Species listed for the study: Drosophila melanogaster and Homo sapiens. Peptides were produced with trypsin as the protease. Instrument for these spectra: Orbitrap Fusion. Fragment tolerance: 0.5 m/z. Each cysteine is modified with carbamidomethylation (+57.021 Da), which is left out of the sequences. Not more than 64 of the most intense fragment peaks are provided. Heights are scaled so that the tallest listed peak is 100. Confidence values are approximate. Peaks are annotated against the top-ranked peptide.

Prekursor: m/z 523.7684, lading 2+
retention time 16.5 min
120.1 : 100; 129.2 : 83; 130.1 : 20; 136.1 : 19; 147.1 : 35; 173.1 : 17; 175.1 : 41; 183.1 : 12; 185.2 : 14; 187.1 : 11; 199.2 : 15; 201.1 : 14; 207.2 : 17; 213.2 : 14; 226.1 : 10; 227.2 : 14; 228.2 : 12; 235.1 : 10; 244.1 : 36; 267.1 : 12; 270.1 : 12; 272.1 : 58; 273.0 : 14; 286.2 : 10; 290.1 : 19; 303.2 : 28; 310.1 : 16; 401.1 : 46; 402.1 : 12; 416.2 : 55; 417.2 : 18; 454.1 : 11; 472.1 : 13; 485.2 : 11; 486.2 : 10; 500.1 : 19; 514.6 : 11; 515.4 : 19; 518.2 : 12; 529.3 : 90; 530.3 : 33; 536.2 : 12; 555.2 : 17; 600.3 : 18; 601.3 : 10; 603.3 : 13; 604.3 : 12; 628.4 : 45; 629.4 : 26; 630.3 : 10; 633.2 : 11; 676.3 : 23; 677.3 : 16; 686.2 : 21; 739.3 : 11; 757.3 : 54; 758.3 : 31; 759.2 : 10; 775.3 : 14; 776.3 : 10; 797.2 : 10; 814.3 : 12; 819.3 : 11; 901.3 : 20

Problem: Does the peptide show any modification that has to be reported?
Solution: No, there is none to report.

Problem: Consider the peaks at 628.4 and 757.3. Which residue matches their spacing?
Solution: The gap equals 128.9 and corresponds to glutamate (E), which has a residue mass of 129.0.

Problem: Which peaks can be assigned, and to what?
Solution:
ion	m/z
y1+ +R	175.1
y2+ +Q	303.2
y3+ +L	416.2
y4+ +L	529.3
y5+ +V	628.4
y6+ +E	757.3
b2+ +EC	290.1
b4+ +EV	518.2
b2-H2O+	272.1
b3-H2O+	401.1
b4-H2O+	500.1
b3-H2O+ isotope	402.1
y3+ isotope	417.2
y4+ isotope	530.3
y6+ isotope	758.3

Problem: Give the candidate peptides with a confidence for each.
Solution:
1. ECEVLLQR: 99%

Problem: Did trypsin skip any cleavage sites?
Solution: The peptide contains none.

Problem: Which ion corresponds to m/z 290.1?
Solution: m/z 290.1: b2+, the first 2 residues (EC), charge 1+.

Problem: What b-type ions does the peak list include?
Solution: b2 and b4.